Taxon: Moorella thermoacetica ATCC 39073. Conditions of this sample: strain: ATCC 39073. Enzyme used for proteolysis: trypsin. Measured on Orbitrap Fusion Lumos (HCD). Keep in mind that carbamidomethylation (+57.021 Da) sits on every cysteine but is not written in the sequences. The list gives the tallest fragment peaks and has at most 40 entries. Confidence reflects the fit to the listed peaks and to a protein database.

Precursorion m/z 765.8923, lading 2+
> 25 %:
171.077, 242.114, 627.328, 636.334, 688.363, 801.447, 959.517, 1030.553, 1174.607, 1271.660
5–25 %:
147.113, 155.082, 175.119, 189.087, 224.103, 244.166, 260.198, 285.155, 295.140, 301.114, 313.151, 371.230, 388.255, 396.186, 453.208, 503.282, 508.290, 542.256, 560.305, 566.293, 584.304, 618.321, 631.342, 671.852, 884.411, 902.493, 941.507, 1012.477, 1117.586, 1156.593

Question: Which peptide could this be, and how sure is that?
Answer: TSAPGSAGTLGAGDQIK
Probability correct: 0.99

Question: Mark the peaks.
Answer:
147.113,y1
155.082,int. PG
171.077,b2-H2O
189.087,b2
242.114,b3-H2O
260.198,y2
301.114,int. GDQ
313.151,int. SAPG
371.230,y3-NH3
388.255,y3
396.186,b5-H2O
503.282,y4
560.305,y5
627.328,y14-H2O++
631.342,y6
636.334,y14++
671.852,y15++
688.363,y7
801.447,y8
902.493,y9
941.507,y10-H2O
959.517,y10
1030.553,y11
1117.586,y12
1156.593,y13-H2O
1174.607,y13
1271.660,y14